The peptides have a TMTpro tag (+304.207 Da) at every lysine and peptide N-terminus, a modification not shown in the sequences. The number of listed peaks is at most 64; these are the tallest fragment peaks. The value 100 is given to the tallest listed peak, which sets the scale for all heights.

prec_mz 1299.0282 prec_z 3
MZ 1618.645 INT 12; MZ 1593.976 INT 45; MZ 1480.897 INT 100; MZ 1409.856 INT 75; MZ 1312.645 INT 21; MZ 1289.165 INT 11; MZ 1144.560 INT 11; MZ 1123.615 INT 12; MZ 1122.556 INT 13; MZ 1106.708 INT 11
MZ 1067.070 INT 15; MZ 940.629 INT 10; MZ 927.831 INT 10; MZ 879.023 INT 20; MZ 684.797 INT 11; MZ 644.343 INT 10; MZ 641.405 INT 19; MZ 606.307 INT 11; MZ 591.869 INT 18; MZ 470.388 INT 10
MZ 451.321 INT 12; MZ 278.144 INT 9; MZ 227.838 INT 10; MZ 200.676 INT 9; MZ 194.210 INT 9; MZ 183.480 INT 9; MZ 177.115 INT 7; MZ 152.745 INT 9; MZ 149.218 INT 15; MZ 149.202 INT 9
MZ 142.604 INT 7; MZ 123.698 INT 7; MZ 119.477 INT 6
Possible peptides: {"KGSITSVQAIYVPADDLTDPAPATTFAHLDAT": "fairly confident, 90%"}
Modified residues: only the fixed ones
Precursor mass error: +2.0 ppm
Intensity explained: 55%
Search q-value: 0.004
Taxon: Mus musculus
Residues whose order the peaks leave open: K1-S6, V12-D19, P20-A21, P22-T32
Fragment annotation: 1144.560 y11 | 1312.645 y13 | 591.869 b6++ | 641.405 b7++ | 1409.856 b8 | 1480.897 b9 | 1593.976 b10 | 879.023 b11++

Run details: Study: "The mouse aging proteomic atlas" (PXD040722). Sample source (organism): Mus musculus. Protease used: trypsin. Analysis was carried out on Orbitrap Fusion Lumos.